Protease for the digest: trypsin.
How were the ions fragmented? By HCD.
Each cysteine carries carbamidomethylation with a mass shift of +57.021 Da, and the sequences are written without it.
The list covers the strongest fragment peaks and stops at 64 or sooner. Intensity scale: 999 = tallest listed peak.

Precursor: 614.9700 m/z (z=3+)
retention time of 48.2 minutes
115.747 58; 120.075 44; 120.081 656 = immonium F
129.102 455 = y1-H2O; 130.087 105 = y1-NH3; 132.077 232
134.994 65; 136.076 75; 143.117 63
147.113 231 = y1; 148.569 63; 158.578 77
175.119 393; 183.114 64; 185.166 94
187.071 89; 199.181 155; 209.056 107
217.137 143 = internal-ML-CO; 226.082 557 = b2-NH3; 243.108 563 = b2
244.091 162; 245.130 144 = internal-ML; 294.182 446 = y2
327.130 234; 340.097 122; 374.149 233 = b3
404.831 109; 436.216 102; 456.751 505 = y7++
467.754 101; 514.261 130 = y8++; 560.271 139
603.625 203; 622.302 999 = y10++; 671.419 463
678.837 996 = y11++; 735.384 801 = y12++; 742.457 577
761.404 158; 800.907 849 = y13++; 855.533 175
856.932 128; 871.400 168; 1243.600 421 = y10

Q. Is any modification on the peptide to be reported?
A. None to report.

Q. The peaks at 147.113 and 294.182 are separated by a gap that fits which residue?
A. The difference is 147.069, which corresponds to phenylalanine (F), residue mass 147.068.

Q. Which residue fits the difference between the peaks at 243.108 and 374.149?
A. The gap comes to 131.041. The residue that fits is methionine (M), residue mass 131.040.

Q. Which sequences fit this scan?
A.
1) NQMLISEDSRFEVFK [90%]